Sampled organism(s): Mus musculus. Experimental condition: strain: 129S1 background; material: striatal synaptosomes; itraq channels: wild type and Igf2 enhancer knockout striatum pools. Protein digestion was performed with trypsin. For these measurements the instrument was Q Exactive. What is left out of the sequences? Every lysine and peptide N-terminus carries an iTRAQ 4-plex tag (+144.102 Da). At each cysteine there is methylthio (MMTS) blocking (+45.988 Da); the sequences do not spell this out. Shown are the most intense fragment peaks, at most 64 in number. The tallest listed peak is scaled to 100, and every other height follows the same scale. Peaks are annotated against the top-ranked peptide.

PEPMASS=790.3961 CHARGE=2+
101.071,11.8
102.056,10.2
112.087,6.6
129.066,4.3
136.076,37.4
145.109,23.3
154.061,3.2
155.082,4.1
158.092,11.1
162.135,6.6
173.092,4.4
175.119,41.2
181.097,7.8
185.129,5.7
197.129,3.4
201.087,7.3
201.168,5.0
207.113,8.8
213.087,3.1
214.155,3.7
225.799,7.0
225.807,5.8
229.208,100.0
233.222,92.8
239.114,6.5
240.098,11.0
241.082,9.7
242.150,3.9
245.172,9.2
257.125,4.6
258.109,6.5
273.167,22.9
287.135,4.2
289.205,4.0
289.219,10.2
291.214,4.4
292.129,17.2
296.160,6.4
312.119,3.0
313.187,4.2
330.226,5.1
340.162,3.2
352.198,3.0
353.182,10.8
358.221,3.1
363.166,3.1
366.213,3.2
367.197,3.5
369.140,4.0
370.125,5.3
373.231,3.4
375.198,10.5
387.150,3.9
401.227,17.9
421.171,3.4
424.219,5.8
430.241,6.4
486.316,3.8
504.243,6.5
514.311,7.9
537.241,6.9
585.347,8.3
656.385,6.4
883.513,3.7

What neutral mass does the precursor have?
1578.778 Da = 2 × (m/z − 1.00728).

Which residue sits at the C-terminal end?
R (arginine).

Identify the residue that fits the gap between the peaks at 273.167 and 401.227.
The separation is 128.060, consistent with glutamine (Q) at residue mass 128.059.

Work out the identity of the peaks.
101.071 Imm-Q
102.056 Imm-E
112.087 Imm-R-NH3
136.076 Imm-Y
145.109 whole tag
158.092 y1-NH3
175.119 y1
245.172 a1
273.167 b1
287.135 y2-NH3
313.187 internal QLA
363.166 internal AYQ
369.140 internal QEE-H2O
373.231 a2
375.198 y3
387.150 internal QEE
401.227 b2
421.171 internal YQE
486.316 a3
504.243 y4
514.311 b3
585.347 b4
656.385 b5

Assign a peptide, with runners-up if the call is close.
* QQLAAYQEEAER [confident]

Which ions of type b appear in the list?
b1, b2, b3, b4 and b5.